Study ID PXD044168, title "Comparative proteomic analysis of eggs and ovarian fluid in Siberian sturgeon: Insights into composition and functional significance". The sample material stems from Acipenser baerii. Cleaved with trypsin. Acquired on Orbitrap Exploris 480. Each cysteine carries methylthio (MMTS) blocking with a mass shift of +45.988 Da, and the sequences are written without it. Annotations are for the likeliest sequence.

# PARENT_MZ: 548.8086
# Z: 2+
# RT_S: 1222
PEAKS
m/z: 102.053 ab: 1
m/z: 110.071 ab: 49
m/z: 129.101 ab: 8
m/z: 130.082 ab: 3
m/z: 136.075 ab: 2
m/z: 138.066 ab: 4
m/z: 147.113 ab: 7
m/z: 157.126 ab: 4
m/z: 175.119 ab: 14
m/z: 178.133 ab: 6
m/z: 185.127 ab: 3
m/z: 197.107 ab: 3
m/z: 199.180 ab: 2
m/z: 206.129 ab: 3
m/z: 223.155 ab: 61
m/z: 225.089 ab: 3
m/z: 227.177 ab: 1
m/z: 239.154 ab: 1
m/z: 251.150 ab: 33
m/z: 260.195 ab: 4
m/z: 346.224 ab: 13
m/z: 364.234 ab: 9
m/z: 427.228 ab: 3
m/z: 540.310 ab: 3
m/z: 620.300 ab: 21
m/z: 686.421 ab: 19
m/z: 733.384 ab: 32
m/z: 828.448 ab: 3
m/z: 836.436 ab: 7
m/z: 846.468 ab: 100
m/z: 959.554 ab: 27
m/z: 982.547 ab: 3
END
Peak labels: y1 = 175.119 | y6 = 620.300 | y7 = 733.384 | y8 = 846.468 | y9 = 959.554 | b2 = 251.150 | b3 = 364.234 | b3-H2O = 346.224 | a2 = 223.155 | II-CO internal = 199.180 | II internal = 227.177 | imm H = 110.071
Suggested sequence: HIIIGVSSDR
Match confidence: 0.99
Mass error: -0.9 ppm
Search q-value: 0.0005